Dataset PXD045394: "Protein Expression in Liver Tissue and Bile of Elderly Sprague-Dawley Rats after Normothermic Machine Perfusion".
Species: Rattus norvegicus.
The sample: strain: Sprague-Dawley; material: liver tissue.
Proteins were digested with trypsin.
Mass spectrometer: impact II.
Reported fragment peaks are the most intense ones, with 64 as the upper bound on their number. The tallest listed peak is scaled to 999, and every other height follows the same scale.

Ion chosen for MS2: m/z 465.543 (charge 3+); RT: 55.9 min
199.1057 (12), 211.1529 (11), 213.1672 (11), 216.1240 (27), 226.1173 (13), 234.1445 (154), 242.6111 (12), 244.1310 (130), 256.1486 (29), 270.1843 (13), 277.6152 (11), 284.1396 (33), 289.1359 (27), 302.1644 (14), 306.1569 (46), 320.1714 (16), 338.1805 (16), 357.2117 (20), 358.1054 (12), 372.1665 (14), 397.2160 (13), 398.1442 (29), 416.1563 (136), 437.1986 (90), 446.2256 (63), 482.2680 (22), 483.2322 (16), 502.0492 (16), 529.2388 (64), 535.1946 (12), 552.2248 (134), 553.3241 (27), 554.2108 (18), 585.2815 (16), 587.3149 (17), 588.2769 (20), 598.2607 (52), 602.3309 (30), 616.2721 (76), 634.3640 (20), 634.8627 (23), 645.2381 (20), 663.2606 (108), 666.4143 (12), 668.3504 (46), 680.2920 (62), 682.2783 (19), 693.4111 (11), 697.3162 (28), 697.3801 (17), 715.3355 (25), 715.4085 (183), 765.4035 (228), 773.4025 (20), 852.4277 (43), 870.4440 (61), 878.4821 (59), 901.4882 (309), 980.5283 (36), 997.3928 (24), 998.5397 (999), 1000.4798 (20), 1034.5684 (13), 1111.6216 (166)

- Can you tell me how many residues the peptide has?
  Peptide length = 11 residues.

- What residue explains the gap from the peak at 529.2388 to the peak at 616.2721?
  With a residue mass of 87.0320, serine (S) matches the gap of 87.0333.

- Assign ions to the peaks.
  289.1359  y2-NH3+
306.1569  y2+
320.1714  int. HIS-H2O
338.1805  int. HIS
398.1442  b3-H2O+
416.1563  b3+
437.1986  y3+
529.2388  b4+
535.1946  y4-NH3+
552.2248  y4+
588.2769  a5+
598.2607  b5-H2O+
616.2721  b5+
663.2606  y5-NH3+
680.2920  y5+
715.3355  b6+

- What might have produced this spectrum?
  DYHISVQDMMR (confident, 99%)

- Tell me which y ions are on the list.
  y2, y3, y4 and y5.

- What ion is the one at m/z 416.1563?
  mz=416.1563; ion=b3+; description=the first 3 residues (DYH), charge 1+

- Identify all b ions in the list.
  b3, b4, b5 and b6.